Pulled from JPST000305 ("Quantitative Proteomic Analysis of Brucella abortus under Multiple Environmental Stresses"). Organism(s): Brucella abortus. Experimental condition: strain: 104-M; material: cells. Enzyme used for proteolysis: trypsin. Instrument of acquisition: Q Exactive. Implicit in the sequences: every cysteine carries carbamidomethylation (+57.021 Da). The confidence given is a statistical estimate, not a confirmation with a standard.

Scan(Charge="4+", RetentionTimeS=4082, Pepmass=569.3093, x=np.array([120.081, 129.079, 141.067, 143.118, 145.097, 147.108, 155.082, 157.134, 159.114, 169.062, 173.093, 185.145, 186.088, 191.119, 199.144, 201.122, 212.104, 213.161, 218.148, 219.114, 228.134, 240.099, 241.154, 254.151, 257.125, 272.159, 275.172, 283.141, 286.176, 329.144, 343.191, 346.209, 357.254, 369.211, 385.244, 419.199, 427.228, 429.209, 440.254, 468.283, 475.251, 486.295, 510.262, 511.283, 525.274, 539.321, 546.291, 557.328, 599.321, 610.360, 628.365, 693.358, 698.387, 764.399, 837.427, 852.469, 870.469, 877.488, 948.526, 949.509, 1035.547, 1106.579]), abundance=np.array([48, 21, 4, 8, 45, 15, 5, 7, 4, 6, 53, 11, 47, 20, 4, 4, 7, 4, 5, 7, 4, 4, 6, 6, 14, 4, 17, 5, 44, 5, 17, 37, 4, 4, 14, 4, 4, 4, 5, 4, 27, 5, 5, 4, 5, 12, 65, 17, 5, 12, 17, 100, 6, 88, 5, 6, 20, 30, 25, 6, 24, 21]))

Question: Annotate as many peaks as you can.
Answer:
| m/z | ion |
|---|---|
| 218.15 | y(2) |
| 275.17 | y(3) |
| 346.21 | y(4) |
| 475.25 | y(5) |
| 546.29 | y(6) |
| 693.36 | y(7) |
| 764.40 | y(8) |
| 877.49 | y(9) |
| 948.53 | y(10) |
| 1035.55 | y(11) |
| 1106.58 | y(12) |
| 173.09 | b(2) |
| 286.18 | b(3) |
| 385.24 | b(4) |
| 486.30 | b(5) |
| 557.33 | b(6) |
| 628.37 | b(7) |
| 870.47 | b(10) |
| 201.12 | y(2)-17 |
| 155.08 | b(2)-18 |
| 468.28 | b(5)-18 |
| 539.32 | b(6)-18 |
| 610.36 | b(7)-18 |
| 852.47 | b(10)-18 |
| 145.10 | a(2) |
| 186.09 | int(GQ) |
| 191.12 | int(AF-28) |
| 213.16 | int(LV) |
| 219.11 | int(AF) |
| 228.13 | int(GIG) |
| 254.15 | int(VTA-18) |
| 257.13 | int(AGQ) |
| 272.16 | int(VTA) |
| 329.14 | int(AEAG) |
| 120.08 | F immonium |

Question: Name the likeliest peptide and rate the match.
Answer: TALVTAAGQGIGQASALAFAEAGAK (prob. 99%)

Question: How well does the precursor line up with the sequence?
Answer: The expected m/z is 569.3077, making the error +2.9 ppm.